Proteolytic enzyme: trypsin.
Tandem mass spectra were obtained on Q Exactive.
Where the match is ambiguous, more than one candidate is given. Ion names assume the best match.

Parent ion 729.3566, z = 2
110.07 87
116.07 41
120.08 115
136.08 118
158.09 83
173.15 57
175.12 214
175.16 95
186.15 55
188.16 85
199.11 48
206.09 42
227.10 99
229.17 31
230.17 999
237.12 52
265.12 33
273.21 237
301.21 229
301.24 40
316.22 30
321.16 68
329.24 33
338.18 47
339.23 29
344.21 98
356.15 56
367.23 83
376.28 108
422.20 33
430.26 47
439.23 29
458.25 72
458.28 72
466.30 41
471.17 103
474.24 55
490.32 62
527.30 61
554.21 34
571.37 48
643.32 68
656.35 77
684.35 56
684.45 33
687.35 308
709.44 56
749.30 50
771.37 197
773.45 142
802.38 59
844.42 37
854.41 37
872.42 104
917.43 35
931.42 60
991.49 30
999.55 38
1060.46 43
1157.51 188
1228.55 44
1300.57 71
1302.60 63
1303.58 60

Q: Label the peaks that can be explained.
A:
m/z 175.12: y1 +R
m/z 338.18: y2 +Y
m/z 439.23: y3 +T
m/z 687.35: y5 +TF
m/z 802.38: y6 +D
m/z 931.42: y7 +E
m/z 1060.46: y8 +E
m/z 1157.51: y9 +P
m/z 301.21: b1 +(tmt)-A
m/z 527.30: b3 +PE
m/z 656.35: b4 +E
m/z 771.37: b5 +D
m/z 872.42: b6 +T
m/z 158.09: y1-NH3
m/z 321.16: y2-NH3
m/z 422.20: y3-NH3
m/z 854.41: b6-H2O
m/z 273.21: a1
m/z 844.42: a6
m/z 356.15: int(PEE)
m/z 471.17: int(PEED)
m/z 120.08: immonium F
m/z 136.08: immonium Y
m/z 230.17: whole tag

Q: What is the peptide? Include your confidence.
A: (tmt)-APEEDTFTYR
Confidence in the match: 99%

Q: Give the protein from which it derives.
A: Synaptic vesicle membrane protein VAT-1 homolog (vat1, Q8JFV8), residues 63 to 72.

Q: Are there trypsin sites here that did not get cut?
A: None.

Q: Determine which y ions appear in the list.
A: y1, y2, y3, y5, y6, y7, y8 and y9.